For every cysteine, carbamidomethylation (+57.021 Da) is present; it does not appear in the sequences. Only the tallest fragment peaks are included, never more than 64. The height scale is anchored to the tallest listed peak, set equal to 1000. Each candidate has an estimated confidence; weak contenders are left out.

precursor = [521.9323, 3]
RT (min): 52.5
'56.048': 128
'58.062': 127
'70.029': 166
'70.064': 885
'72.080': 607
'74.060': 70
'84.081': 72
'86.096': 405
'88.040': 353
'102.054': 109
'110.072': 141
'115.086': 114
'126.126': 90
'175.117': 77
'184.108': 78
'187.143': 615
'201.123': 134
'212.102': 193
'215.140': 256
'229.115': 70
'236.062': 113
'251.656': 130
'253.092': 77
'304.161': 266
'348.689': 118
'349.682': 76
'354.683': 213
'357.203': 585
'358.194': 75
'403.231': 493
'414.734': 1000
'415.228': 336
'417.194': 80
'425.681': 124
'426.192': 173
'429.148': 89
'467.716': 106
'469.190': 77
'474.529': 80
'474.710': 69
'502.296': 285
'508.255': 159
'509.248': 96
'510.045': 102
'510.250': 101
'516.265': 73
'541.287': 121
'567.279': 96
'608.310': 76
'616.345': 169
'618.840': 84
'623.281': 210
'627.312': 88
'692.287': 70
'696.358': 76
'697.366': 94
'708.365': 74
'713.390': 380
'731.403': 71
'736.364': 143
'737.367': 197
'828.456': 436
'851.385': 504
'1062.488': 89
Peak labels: [(70.064, "imm. P"), (72.080, "imm. V"), (86.096, "imm. L/I"), (88.040, "imm. D"), (102.054, "imm. E"), (110.072, "imm. H"), (115.086, "a2"), (175.117, "y1"), (184.108, "internal PN-CO"), (212.102, "internal PN"), (251.656, "y4²⁺"), (253.092, "internal DH"), (304.161, "y2"), (348.689, "y6-NH3²⁺"), (357.203, "y6²⁺"), (403.231, "y3"), (417.194, "b8-H2O²⁺"), (426.192, "b8²⁺"), (502.296, "y4"), (508.255, "b5"), (616.345, "y5"), (623.281, "b6"), (696.358, "y6-NH3"), (708.365, "a7"), (713.390, "y6"), (736.364, "b7"), (851.385, "b8"), (1062.488, "b10")]
Best match: AADHLDIDPNVVER (0.99)
PTMs: none
Formula: C66H106N20O24
Calculated mass: 1562.7689 Da
Error: +4.0 ppm
Cleavages seen: 9 of 13
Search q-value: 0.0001
Source protein: Glutamate dehydrogenase (gdhA1, I3R6K7)
Residues: 41-54
Protein's organism: Haloferax mediterranei

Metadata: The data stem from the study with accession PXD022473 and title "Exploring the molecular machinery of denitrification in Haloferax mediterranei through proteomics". Sample organism: Haloferax mediterranei ATCC 33500. Sample conditions: strain: R-4 (ATCC 33500); material: membrane fraction (detergent micelles); genotype: wild type; treatment: anaerobic with 50 mM nitrate (denitrifying); time: 6 days anaerobic incubation; medium: 20% salt water with 0.5% yeast extract; extract: Triton X-100 solubilised membrane proteins; method: reversed-phase peptide LC, positive ESI QTOF, Auto MS/MS. Proteolytic enzyme: trypsin. Fragmentation type: CID.